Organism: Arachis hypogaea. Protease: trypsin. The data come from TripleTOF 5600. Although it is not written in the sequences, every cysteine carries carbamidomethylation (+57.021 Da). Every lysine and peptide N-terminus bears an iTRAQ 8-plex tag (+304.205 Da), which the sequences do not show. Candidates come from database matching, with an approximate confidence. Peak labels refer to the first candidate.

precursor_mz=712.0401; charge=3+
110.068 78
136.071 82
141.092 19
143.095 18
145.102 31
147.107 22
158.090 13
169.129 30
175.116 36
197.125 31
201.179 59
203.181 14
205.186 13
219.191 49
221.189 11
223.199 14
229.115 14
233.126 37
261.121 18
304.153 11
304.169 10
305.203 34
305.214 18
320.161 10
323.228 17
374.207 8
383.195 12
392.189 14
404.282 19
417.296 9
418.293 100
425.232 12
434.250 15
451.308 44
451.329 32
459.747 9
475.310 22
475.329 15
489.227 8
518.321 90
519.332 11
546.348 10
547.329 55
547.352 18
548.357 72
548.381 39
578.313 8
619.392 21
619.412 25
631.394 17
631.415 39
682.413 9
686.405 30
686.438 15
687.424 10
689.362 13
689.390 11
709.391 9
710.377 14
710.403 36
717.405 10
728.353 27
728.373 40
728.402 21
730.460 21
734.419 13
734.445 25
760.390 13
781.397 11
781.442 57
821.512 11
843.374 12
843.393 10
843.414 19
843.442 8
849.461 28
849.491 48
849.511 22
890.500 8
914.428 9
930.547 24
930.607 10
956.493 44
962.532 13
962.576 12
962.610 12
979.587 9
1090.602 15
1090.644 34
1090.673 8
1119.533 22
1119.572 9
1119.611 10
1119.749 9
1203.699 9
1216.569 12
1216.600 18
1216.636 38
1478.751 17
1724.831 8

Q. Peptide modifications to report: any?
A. None to report.

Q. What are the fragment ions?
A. imm H 110.068, y1-NH3+ 158.090, y1+ 175.116, int. GVY 320.161, int. PYL 374.207, y3-NH3+ 392.189, b1+ 418.293, b5++ 459.747, int. PYLD 489.227, a2+ 519.332, b2+ 547.329, a3+ 682.413, b3+ 710.403, y6+ 728.373, b4+ 781.442, y7+ 843.393, y8+ 956.493, y9+ 1119.533, y10+ 1216.600

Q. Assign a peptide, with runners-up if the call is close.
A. LEYAHPYLDGVYYAR (0.98)

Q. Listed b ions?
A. b1, b2, b3, b4 and b5.